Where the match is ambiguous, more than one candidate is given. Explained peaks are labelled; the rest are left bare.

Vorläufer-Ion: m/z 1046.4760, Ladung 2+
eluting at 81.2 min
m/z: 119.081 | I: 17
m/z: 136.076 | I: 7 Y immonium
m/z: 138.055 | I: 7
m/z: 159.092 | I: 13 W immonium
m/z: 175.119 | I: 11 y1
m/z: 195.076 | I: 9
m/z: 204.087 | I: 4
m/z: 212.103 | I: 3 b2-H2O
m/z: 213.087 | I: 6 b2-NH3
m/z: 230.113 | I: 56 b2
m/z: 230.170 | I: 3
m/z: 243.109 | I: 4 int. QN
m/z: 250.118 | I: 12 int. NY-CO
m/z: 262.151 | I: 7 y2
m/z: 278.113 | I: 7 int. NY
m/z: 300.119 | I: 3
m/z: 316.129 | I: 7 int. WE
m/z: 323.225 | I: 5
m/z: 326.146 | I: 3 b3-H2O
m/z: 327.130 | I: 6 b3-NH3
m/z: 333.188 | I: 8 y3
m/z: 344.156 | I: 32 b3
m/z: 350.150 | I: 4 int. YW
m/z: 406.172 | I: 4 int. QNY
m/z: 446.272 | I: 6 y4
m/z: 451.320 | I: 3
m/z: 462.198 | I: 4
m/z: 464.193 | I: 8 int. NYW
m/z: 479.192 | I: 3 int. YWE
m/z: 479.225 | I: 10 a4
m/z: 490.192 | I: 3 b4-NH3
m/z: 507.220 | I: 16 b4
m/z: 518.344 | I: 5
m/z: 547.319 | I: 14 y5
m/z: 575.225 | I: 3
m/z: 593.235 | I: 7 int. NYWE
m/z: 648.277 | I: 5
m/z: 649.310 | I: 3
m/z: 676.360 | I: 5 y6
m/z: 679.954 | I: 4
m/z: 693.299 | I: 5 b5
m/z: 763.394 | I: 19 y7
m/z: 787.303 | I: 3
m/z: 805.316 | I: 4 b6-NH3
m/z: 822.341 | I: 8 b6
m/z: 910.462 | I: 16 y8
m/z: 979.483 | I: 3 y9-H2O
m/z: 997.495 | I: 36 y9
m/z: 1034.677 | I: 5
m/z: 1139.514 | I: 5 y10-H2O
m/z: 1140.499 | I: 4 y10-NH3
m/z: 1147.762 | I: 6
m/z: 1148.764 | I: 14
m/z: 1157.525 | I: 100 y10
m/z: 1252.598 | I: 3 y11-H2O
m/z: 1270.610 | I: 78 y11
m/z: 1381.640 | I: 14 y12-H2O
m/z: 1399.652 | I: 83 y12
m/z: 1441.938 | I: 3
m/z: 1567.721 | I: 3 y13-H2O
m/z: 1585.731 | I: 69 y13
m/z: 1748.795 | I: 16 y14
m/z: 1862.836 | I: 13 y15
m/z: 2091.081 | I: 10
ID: TQNYWEIC(+57.02)SFSETLASR, firm, 99%
Mods: carbamidomethylation on C8; Formula: C91H134N24O31S; Matched intensity: 86%; Cleavages seen: 15 of 16; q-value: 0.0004; Protein: Inactive phospholipase C-like protein 1 (Plcl1, Q62688); Protein positions: 607-623; Species: Rattus norvegicus; Observed mass: 2090.937 Da

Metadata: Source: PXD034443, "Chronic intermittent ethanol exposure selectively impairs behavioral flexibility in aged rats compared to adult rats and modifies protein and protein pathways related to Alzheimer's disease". The biological source of the sample is Rattus norvegicus. The sample: material: hippocampus; time: young adult (8 weeks old at start); tmt mix: ethanol gavage and water gavage rats; fraction: 17. The digest was prepared with trypsin. MS/MS acquired on Q Exactive HF.